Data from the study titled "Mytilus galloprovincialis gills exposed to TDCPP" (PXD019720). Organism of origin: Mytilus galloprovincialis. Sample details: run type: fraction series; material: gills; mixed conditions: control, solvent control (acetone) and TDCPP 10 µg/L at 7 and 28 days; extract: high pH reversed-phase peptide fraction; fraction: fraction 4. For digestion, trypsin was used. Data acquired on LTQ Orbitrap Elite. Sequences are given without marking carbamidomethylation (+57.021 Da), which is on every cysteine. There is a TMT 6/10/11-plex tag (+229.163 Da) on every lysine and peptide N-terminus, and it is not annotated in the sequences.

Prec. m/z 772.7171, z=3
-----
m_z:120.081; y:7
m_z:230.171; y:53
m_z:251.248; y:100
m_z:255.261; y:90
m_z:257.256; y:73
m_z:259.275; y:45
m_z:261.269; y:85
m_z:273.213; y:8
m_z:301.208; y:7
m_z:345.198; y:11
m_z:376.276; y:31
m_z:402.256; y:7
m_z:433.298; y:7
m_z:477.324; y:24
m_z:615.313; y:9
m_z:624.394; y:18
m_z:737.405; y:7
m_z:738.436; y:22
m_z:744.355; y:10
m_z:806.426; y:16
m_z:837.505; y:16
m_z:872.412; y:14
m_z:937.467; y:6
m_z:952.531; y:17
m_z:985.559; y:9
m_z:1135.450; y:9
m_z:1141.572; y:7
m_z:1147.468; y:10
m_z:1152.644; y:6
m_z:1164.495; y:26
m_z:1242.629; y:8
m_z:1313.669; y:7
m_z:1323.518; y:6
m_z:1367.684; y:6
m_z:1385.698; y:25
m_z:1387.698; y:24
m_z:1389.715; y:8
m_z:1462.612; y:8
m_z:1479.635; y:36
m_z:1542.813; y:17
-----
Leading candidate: DMREQCDTVDVNFTK (prob. 99%)
Calculated mass: 2315.1292 Da
Precursor mass error: +0.1 ppm
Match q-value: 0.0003
Organism: Mytilus galloprovincialis
Labelled peaks:
-----
m_z:120.081; y:7; ann:F immonium
m_z:230.171; y:53; ann:intact tag
m_z:251.248; y:100; ann:?
m_z:255.261; y:90; ann:?
m_z:257.256; y:73; ann:?
m_z:259.275; y:45; ann:?
m_z:261.269; y:85; ann:?
m_z:273.213; y:8; ann:?
m_z:301.208; y:7; ann:?
m_z:345.198; y:11; ann:b1
m_z:376.276; y:31; ann:y1
m_z:402.256; y:7; ann:?
m_z:433.298; y:7; ann:?
m_z:477.324; y:24; ann:y2
m_z:615.313; y:9; ann:b3-NH3
m_z:624.394; y:18; ann:y3
m_z:737.405; y:7; ann:?
m_z:738.436; y:22; ann:y4
m_z:744.355; y:10; ann:b4-NH3
m_z:806.426; y:16; ann:?
m_z:837.505; y:16; ann:y5
m_z:872.412; y:14; ann:b5-NH3
m_z:937.467; y:6; ann:?
m_z:952.531; y:17; ann:y6
m_z:985.559; y:9; ann:?
m_z:1135.450; y:9; ann:?
m_z:1141.572; y:7; ann:?
m_z:1147.468; y:10; ann:b7-NH3
m_z:1152.644; y:6; ann:y8
m_z:1164.495; y:26; ann:b7
m_z:1242.629; y:8; ann:?
m_z:1313.669; y:7; ann:?
m_z:1323.518; y:6; ann:?
m_z:1367.684; y:6; ann:?
m_z:1385.698; y:25; ann:?
m_z:1387.698; y:24; ann:?
m_z:1389.715; y:8; ann:?
m_z:1462.612; y:8; ann:b10-NH3
m_z:1479.635; y:36; ann:b10
m_z:1542.813; y:17; ann:?
-----